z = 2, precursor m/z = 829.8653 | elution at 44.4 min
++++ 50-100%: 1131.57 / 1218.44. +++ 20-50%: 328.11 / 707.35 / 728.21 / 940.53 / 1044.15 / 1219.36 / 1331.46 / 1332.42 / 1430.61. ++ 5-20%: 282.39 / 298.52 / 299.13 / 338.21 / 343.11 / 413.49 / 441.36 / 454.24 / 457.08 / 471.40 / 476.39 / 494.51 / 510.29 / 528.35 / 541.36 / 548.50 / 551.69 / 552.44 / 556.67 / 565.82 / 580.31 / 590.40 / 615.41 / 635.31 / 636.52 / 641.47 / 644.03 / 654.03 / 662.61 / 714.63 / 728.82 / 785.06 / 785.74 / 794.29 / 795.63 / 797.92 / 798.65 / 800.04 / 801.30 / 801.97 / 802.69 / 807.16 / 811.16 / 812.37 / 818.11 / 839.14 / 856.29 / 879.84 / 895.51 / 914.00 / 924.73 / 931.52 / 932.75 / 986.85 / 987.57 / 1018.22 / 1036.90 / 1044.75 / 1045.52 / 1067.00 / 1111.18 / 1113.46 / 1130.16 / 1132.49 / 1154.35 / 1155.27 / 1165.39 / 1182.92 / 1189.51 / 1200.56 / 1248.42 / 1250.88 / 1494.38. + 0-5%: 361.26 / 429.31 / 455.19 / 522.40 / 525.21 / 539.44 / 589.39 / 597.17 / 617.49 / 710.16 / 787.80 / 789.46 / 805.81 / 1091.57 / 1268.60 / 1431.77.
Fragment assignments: 641.47 (y5); 728.21 (y6); 856.29 (y7); 1044.15 (y9); 1131.57 (y10); 1218.44 (y11); 1331.46 (y12); 1430.61 (y13); 328.11 (b3); 441.36 (b4); 528.35 (b5); 615.41 (b6); 931.52 (b9); 1165.39 (b11); 361.26 (y3-H2O); 710.16 (y6-H2O); 1113.46 (y10-H2O); 1200.56 (y11-H2O); 510.29 (b5-H2O); 597.17 (b6-H2O); 1132.49 (y10 M+1); 1219.36 (y11 M+1); 1431.77 (y13 M+1)
Assignment: PMVISSGMQSM[Oxidation]DTMK
ID confidence: 0.90
Competing matches: PMVISSGMQSMDTM[Oxidation]K - 0.10
Modified residues: oxidation on M11 | Monoisotopic mass: 1657.7184 Da | Mass error: -1.4 ppm | Share of listed intensity explained: 43% | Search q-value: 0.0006 | From protein: N-acetylneuraminate-9-phosphate synthase (NANS, Q9NR45) | Position in protein: 152-166 | Taxon: Homo sapiens

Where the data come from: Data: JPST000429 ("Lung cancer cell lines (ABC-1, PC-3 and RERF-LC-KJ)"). Taxon: Homo sapiens. The proteins underwent trypsin digestion. Spectra were recorded on LTQ Orbitrap using CID fragmentation. Fragment masses are of low resolution, good to about 0.5 m/z.